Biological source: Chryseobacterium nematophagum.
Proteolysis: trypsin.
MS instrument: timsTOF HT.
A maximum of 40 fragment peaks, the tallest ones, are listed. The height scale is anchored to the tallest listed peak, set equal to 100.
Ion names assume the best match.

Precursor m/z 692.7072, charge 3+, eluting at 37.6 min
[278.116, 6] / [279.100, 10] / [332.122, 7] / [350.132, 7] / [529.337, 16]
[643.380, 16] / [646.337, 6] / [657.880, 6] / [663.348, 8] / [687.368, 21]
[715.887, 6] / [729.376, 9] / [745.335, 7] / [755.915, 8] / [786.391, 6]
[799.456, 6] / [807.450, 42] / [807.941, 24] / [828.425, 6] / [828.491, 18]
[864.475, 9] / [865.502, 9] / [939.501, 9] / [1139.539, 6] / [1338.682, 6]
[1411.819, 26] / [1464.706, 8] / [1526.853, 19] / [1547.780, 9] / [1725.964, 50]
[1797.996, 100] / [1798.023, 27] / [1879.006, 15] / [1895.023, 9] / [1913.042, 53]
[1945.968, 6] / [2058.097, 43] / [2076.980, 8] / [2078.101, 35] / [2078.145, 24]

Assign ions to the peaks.
279.100 [b2], 332.122 [b3-H2O], 350.132 [b3], 529.337 [y5], 643.380 [y6], 807.450 [y15²⁺], 828.491 [y8], 1411.819 [y13], 1526.853 [y14], 1547.780 [b14], 1797.996 [y17], 1895.023 [y18-H2O], 1913.042 [y18]

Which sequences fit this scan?
YN[+0.9840]ALSDVKDQLGKNPTAIK
Certainty: 85%
Next best: YNALSDVKDQ[+0.9840]LGKNPTAIK [10%]
Same sequence; the site is what is uncertain.